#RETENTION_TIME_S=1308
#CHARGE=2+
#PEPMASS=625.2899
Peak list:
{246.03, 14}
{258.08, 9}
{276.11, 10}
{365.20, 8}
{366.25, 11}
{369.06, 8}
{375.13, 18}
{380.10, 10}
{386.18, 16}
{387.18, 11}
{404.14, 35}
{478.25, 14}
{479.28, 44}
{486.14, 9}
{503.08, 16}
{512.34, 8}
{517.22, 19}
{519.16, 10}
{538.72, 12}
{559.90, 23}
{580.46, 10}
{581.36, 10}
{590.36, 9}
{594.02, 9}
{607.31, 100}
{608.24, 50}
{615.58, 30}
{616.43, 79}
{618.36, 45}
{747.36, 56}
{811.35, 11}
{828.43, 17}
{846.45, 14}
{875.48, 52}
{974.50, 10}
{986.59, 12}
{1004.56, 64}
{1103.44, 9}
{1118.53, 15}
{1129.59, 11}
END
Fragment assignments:
b2 246.03
y2-H2O 258.08
y2 276.11
y6-H2O 2+ 365.20
b3 375.13
y3-H2O 386.18
y3 404.14
b4-NH3 486.14
b4 503.08
y4 517.22
y9 2+ 559.90
precursor-H2O 2+ 616.43
y5 618.36
y6 747.36
b7-H2O 828.43
b7 846.45
y7 875.48
b8 974.50
y8 1004.56
b9 1103.44
y9 1118.53
What it could be:
1. MNEQETIQEK, probability 0.99
PTMs: none; Calculated mass: 1248.5656 Da; Error: -0.3 ppm; Share of listed intensity explained: 59%; Backbone bonds with an ion: 9 of 9; Taxon: Bacillus subtilis; Precursor neutral mass: 1248.565 Da

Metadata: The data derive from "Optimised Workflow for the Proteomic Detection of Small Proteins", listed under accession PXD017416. Biological source: Bacillus subtilis subsp. subtilis str. 168. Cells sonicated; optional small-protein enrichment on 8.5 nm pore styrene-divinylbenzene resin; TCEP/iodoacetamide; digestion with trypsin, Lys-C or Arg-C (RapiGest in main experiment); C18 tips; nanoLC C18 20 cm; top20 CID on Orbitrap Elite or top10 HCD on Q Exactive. Recorded for this sample: strain: 168 trp+; material: cells; extract: trypsin digest; method: LTQ Orbitrap Elite, CID. The digest was prepared with trypsin. Fragmentation method: CID. Expect fragment mass errors of up to 0.5 m/z.